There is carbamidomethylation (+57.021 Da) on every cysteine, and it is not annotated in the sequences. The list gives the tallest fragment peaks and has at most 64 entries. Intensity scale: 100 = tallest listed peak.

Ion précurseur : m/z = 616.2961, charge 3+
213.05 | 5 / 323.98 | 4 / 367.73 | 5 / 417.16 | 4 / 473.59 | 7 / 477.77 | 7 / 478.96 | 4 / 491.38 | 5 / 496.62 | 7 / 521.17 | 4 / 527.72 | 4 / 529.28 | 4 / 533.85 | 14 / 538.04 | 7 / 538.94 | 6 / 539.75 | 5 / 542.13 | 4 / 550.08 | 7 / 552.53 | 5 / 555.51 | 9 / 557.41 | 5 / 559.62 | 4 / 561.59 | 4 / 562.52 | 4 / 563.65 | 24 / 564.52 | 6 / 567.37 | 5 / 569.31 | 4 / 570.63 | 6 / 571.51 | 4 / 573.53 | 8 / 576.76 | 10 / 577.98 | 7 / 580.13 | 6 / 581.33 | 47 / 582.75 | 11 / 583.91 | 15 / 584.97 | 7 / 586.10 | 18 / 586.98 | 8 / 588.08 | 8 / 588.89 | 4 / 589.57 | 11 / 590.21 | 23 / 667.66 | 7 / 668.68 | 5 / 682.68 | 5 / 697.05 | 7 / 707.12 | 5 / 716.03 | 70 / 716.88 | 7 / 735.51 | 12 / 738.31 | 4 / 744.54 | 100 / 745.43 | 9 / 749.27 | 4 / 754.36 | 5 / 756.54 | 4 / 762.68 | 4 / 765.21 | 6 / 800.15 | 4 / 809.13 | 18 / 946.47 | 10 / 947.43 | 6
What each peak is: 946.47 -> y8; 716.03 -> y13++; 744.54 -> y14++ +G; 809.13 -> y15++ +E; 417.16 -> b4; 735.51 -> y14-H2O++; 213.05 -> b2-H2O; 947.43 -> y8 isotope
Likeliest peptide: (+27.99)-TTEGPSATKPDDKEQSK [45%]; else T(+27.99)TEGPSATKPDDKEQSK [20%]; else TT(+27.99)EGPSATKPDDKEQSK [20%]
These differ only in where the modification sits.
Protein: Microtubule-associated protein 6 (Map6, Q7TSJ2) | Protein positions: 541-557 | Observed mass: 1845.866 Da

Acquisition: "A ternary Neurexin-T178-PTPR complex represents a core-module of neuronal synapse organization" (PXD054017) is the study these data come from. Organisms in this study: Mus musculus and Rattus norvegicus. The sample: material: brain membrane fraction; treatment: affinity purification with anti-GBRG2; method: Orbitrap Elite, CID top10. Proteolytic enzyme: trypsin. MS2 resolution: low (0.5 m/z tolerance).